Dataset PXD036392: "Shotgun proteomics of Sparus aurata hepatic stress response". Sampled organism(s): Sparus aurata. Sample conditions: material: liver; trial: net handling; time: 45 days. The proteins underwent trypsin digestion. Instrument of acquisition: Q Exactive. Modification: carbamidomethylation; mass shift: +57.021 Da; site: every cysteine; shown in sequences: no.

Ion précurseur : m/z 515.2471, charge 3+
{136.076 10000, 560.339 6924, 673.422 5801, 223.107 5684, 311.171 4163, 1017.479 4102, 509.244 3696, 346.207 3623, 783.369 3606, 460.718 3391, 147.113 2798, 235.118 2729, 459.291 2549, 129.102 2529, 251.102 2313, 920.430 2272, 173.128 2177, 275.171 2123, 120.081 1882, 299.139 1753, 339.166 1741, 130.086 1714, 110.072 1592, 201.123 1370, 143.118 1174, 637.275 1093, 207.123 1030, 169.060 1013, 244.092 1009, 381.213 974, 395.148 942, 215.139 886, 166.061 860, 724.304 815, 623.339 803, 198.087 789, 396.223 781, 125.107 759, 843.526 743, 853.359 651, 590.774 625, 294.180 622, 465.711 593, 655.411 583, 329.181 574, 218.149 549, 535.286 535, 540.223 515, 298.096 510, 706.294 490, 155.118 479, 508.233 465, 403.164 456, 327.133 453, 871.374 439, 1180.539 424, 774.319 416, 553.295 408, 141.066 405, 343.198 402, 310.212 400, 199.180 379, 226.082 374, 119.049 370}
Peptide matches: {"LSYYPHCLESFK": "near certain, 99%"}
PTMs: only the fixed ones | Formula: C72H102N16O20S | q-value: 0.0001 | Order not fixed by the main ion series: L1-S2, L8-E9
Assigned peaks: 110.072: immonium H, 120.081: immonium F, 129.102: y1-H2O, 130.086: y1-NH3, 136.076: immonium Y, 147.113: y1, 173.128: a2, 201.123: b2, 294.180: y2, 381.213: y3, 395.148: PHC internal, 403.164: CLE internal, 460.718: y7++, 508.233: PHCL internal, 509.244: y8++, 540.223: HCLE internal, 590.774: y9++, 623.339: y5, 637.275: PHCLE internal, 724.304: PHCLES internal, 783.369: y6, 920.430: y7, 1017.479: y8, 1180.539: y9